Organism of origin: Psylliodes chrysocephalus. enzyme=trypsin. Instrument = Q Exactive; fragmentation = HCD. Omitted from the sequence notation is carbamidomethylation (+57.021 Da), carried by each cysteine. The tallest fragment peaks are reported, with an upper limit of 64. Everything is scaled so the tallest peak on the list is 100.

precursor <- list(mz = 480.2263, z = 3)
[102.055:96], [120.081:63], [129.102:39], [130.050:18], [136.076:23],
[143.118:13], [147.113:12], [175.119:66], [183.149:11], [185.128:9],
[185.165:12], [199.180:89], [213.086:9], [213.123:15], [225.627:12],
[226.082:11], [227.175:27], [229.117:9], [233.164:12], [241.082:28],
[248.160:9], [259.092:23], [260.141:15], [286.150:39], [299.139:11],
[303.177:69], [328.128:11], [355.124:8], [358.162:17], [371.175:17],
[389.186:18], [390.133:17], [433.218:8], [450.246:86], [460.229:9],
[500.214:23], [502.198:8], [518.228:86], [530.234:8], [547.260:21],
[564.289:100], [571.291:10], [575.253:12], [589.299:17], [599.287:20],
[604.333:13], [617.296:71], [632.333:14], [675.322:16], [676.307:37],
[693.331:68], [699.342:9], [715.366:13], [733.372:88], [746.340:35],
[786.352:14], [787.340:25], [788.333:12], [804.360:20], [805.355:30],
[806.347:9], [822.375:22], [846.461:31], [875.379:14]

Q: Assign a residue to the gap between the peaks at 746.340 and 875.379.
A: A difference of 129.039 is observed; it matches glutamate (E), residue mass 129.043.

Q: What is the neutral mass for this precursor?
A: 1437.657 Da = 3 × (m/z − 1.00728).

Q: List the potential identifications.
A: KMEEVEENFQR, almost certain

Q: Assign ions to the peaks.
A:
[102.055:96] imm(E), [120.081:63] imm(F), [129.102:39] n/a, [130.050:18] n/a, [136.076:23] n/a,
[143.118:13] n/a, [147.113:12] n/a, [175.119:66] y1, [183.149:11] n/a, [185.128:9] n/a,
[185.165:12] n/a, [199.180:89] n/a, [213.086:9] n/a, [213.123:15] n/a, [225.627:12] y3++,
[226.082:11] n/a, [227.175:27] n/a, [229.117:9] internal-EV, [233.164:12] n/a, [241.082:28] internal-EE-H2O,
[248.160:9] n/a, [259.092:23] internal-EE, [260.141:15] b2, [286.150:39] y2-NH3, [299.139:11] n/a,
[303.177:69] y2, [328.128:11] n/a, [355.124:8] n/a, [358.162:17] internal-EEV, [371.175:17] b3-H2O,
[389.186:18] b3, [390.133:17] internal-MEE, [433.218:8] y3-NH3, [450.246:86] y3, [460.229:9] n/a,
[500.214:23] b4-H2O, [502.198:8] n/a, [518.228:86] b4, [530.234:8] n/a, [547.260:21] y4-NH3,
[564.289:100] y4, [571.291:10] n/a, [575.253:12] n/a, [589.299:17] a5, [599.287:20] b5-H2O,
[604.333:13] n/a, [617.296:71] b5, [632.333:14] n/a, [675.322:16] y5-H2O, [676.307:37] y5-NH3,
[693.331:68] y5, [699.342:9] n/a, [715.366:13] n/a, [733.372:88] n/a, [746.340:35] b6,
[786.352:14] n/a, [787.340:25] n/a, [788.333:12] n/a, [804.360:20] y6-H2O, [805.355:30] y6-NH3,
[806.347:9] n/a, [822.375:22] y6, [846.461:31] n/a, [875.379:14] b7

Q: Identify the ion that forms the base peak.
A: m/z 564.289 is labelled y4, which refers to the last 4 residues (NFQR), charge 1+.